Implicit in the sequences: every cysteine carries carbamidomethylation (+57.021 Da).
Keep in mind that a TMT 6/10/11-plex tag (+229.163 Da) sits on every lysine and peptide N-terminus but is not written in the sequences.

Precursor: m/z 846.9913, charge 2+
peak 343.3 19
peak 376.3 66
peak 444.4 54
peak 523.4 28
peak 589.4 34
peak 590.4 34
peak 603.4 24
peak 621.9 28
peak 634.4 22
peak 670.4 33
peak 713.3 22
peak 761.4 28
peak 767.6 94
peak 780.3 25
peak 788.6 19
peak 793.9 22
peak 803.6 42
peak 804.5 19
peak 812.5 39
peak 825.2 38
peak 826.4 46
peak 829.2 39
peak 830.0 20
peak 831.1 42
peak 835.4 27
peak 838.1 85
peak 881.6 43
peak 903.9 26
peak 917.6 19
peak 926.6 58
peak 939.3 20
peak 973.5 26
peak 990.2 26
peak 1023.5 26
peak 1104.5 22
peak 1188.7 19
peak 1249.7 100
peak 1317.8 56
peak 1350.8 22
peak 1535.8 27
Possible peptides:
1. LTPEAANPFFK 99%
PTMs: only the fixed ones
Elemental formula: C75[13C]8H127N15[15N]2O20
Theoretical neutral mass: 1691.9652 Da
Mass error: +1.7 ppm
Cleavages seen: 5 of 10
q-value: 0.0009
Measured neutral mass: 1691.968 Da
Residues whose order the peaks leave open: P3-A6, P8-F10
Ions assigned: 343.3 [b1] | 376.3 [y1] | 444.4 [b2] | 523.4 [y2 or b3-H2O] | 670.4 [b4 or y3] | 767.6 [y4] | 812.5 [b6] | 838.1 [precursor-H2O 2+] | 881.6 [y5] | 926.6 [b7] | 1023.5 [b8 or y7] | 1249.7 [y9] | 1317.8 [b10] | 1350.8 [y10]

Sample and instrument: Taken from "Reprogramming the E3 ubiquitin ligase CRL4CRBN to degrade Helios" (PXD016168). The sample is from Homo sapiens. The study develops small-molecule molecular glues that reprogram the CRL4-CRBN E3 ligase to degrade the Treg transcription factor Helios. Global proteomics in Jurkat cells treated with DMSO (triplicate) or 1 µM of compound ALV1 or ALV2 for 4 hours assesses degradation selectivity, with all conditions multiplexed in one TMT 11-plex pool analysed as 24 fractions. The sample: run type: fraction series; strain: Jurkat; material: cells; health: T-cell acute lymphoblastic leukemia cell line; time: 4 hours; tmt channels: vehicle (DMSO) x3, ALV1 1 µM, ALV2 1 µM; fraction: 22. Protease used: trypsin. For these measurements the instrument was Orbitrap Fusion Lumos and fragmentation was done by CID. Fragment masses are of low resolution, good to about 0.5 m/z.